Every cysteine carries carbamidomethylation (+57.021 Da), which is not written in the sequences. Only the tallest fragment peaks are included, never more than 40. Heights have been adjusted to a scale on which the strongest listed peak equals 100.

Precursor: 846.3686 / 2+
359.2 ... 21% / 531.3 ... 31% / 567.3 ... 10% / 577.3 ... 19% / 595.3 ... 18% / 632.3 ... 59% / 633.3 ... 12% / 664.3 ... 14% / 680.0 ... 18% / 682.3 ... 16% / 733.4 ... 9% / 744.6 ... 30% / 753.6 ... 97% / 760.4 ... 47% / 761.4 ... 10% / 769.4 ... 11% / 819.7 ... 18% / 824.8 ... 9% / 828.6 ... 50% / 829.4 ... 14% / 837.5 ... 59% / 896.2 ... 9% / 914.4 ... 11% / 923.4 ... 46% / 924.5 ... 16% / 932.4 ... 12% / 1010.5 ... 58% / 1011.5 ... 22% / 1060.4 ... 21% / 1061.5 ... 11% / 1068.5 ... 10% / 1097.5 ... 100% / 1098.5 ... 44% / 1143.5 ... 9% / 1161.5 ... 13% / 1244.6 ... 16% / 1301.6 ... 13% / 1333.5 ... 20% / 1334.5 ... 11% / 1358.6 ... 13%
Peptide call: GEFGGFSSYQTGDSPR - firm, 99%
Chemical formula: C73H102N20O27
Calculated monoisotopic mass: 1690.7223 Da
Intensity explained: 85%
Cleavages seen: 11 of 15
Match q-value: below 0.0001
Residues the ladder does not order: G1-E2, G12-D13, S14-R16
Annotation:
m/z 1097.5: y10
m/z 753.6: y14++
m/z 837.5: p-H2O++
m/z 632.3: y6
m/z 1010.5: y9
m/z 760.4: y7
m/z 923.4: y8
m/z 1098.5: y10 13C
m/z 531.3: y5
m/z 1011.5: y9 13C
m/z 1060.4: b10
m/z 359.2: y3
m/z 1333.5: b13
m/z 577.3: b6-H2O
m/z 595.3: b6
m/z 680.0: y13++
m/z 924.5: y8 13C
m/z 682.3: b7
m/z 1244.6: y11
m/z 664.3: b7-H2O
m/z 1358.6: y13
m/z 1161.5: b11
m/z 1301.6: y12
m/z 633.3: y6 13C
m/z 932.4: b9
m/z 769.4: b8
m/z 1334.5: b13 13C
m/z 914.4: b9-H2O
m/z 1061.5: b10 13C
m/z 567.3: a6
m/z 761.4: y7 13C
m/z 1143.5: b11-H2O

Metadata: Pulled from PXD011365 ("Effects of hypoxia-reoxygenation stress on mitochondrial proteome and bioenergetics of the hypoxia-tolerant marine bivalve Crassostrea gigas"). This sample is of Magallana gigas origin. Sample conditions: material: gill mitochondria; extract: phosphoprotein-enriched mitochondrial proteins. The proteins underwent trypsin digestion. Low-resolution MS/MS; allow 0.5 m/z on fragment masses.